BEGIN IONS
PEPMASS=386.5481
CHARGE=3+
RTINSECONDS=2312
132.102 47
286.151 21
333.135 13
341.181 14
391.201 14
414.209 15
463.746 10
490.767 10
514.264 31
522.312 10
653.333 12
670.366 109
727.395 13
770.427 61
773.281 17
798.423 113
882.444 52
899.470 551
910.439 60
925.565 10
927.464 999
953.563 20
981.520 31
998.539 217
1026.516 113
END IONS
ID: REIDRQEVI (very high)
Chemical formula: C48H84N16O17; Calculated monoisotopic mass: 1156.6200 Da; Intensity explained: 79%; Cleavages seen: 6 of 8; Measured neutral mass: 1156.622 Da
Annotation:
y1	132.10
b2	286.15
b6-NH3²⁺	391.20
internal RQE	414.21
b4	514.26
b5-NH3	653.33
b5	670.37
a6	770.43
b6	798.42
a7	899.47
b7-NH3	910.44
b7	927.46

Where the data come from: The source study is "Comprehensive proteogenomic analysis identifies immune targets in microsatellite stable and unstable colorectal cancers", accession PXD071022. Derived from Homo sapiens. Sample conditions: material: primary tumor tissue (large intestine); clinical group: mucinous adenocarcinoma; extract: HLA class I peptides (W6/32 immunoprecipitation). The spectra come from peptides that were not subjected to protease digestion. Instrument | Orbitrap Ascend.